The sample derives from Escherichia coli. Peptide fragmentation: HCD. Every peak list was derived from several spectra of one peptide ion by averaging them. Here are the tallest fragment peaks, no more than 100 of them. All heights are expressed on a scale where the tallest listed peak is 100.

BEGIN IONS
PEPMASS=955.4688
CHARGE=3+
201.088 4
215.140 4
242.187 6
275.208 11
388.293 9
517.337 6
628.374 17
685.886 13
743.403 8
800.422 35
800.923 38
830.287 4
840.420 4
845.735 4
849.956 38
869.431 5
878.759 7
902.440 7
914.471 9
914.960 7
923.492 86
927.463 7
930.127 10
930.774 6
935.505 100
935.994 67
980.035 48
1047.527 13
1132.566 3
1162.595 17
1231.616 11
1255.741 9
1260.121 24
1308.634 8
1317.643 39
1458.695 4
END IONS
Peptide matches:
- TANGCEAVC[Carbamidomethyl]IFVNDDGSRPVLEELKK: high, 90%
Calculated mass: 2863.3844 Da; Bonds covered: 10 of 25; Source protein: D-lactate dehydrogenase (ldhA, P52643); Organism: Escherichia coli; Order not shown by the fragments: T1-C9, G16-E22
Peak annotations: 201.088 internal EA, 242.187 internal LK, 275.208 y2, 388.293 y3, 517.337 y4, 628.374 y11^2+, 685.886 y12^2+, 743.403 y13^2+, 800.422 y14^2+, 800.923 y14^2+ iso1, 849.956 y15^2+, 923.492 y16^2+, 980.035 y17^2+, 1255.741 y11